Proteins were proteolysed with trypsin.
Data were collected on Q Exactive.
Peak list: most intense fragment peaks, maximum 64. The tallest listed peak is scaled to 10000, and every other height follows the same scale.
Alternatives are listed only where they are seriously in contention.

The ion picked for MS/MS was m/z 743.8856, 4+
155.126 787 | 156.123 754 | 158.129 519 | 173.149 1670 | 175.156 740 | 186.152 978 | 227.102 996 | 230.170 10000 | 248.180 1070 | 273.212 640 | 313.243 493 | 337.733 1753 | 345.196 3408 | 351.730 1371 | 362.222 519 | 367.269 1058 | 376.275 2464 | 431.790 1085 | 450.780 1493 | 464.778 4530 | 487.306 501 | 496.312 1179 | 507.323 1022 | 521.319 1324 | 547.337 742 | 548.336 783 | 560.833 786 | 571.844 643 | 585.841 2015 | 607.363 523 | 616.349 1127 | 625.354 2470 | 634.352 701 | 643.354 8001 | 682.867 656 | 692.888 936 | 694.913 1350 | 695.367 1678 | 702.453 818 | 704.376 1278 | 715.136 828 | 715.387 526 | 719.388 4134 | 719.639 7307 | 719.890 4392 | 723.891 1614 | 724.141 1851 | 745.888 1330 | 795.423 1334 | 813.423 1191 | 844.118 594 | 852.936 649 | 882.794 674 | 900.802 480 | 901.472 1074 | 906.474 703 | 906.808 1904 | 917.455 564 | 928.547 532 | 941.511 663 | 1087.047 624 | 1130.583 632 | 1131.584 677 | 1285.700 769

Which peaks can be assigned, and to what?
[(230.170, "cleaved tag"), (643.354, "b7(2+)"), (719.639, "precursor-H3PO4(4+) M+1"), (464.778, "b4(2+)"), (719.890, "precursor-H3PO4(4+) M+2"), (719.388, "precursor-H3PO4(4+)"), (345.196, "b1"), (625.354, "y6(2+)"), (376.275, "y1"), (585.841, "b6(2+)"), (351.730, "b2(2+)"), (795.423, "y10-H3PO4(2+)"), (745.888, "y9-H3PO4(2+)"), (521.319, "b5(2+)"), (813.423, "b11-H3PO4(2+)"), (496.312, "y4(2+)"), (616.349, "y6-H2O(2+)"), (431.790, "y3(2+)"), (367.269, "y2(2+)"), (227.102, "internal PE"), (692.888, "b8(2+)"), (702.453, "b2"), (560.833, "y5(2+)"), (1285.700, "b7"), (634.352, "b7-H2O(2+)"), (682.867, "y7(2+)"), (852.936, "y11-H3PO4(2+)"), (1087.047, "y15-H3PO4(2+)"), (917.455, "y12-H3PO4(2+)"), (928.547, "b4"), (487.306, "y4-H2O(2+)")]

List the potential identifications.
{"[TMT6plex]-DK[TMT6plex]PEIEDVGS[Phospho]DEEEEK[TMT6plex]K[TMT6plex]": "confident"}

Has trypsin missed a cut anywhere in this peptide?
Missed sites: 1, after K16.

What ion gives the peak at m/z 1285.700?
The peak at m/z 1285.700 is b7: the first 7 residues (DKPEIED), charge 1+.